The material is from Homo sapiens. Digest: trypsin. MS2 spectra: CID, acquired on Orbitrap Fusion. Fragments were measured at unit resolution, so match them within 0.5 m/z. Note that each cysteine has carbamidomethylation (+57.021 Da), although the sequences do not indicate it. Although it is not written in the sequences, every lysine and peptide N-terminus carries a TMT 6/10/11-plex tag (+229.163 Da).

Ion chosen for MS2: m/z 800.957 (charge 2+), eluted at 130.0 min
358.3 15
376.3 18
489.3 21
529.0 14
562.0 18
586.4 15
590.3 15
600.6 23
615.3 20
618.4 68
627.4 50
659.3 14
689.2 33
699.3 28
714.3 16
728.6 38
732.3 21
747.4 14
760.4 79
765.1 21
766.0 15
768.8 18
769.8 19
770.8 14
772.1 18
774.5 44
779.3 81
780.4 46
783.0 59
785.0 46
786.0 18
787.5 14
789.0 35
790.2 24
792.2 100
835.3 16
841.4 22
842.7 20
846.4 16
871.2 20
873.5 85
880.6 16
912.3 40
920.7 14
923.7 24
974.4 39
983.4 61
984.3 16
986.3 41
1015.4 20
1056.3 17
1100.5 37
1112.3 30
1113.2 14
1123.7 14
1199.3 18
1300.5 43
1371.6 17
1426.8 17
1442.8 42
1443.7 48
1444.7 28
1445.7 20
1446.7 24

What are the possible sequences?
AGMEAALLNVNLR
Confidence: 99%

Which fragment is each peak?
358.3 b2 | 489.3 b3 | 590.3 a4 | 615.3 y5 | 618.4 b4 | 689.2 b5 | 728.6 y6 | 760.4 b6 | 792.2 precursor-H2O 2+ | 841.4 y7 | 873.5 b7 | 912.3 y8 | 983.4 y9 | 984.3 y9 isotope | 986.3 b8 | 1100.5 b9 | 1112.3 y10 | 1113.2 y10 isotope | 1300.5 y12 | 1426.8 b12

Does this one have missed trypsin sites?
None were missed.